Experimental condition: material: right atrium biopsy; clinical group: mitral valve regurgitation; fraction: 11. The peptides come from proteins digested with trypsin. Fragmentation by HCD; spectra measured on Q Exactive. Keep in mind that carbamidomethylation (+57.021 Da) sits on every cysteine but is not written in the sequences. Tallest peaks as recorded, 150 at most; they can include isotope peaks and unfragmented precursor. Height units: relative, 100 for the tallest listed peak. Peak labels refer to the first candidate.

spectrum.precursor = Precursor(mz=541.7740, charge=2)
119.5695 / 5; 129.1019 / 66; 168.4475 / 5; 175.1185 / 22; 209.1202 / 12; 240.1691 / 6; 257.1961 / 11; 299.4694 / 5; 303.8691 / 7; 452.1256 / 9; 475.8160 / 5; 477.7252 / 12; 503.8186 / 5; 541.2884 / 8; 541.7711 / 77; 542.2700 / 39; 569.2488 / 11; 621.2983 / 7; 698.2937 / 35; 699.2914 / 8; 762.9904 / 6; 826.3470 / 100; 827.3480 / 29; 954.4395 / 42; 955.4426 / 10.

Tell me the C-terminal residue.
Arginine (R)

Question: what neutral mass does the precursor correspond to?
Computed: 1081.533 Da. Method: (m/z − 1.00728) × 2.

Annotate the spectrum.
175.12 (y1) | 569.25 (y4) | 698.29 (y5) | 826.35 (y6) | 954.44 (y7) | 477.73 (y7 2+) | 257.20 (b2) | 240.17 (b2-NH3) | 541.77 (prec 2+) | 542.27 (prec 2+ M+1) | 699.29 (y5 M+1) | 827.35 (y6 M+1) | 955.44 (y7 M+1)

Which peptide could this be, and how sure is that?
KKQESFCR (prob. 99%)

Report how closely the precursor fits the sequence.
Since the calculated m/z is 541.7742, the error works out to -0.4 ppm.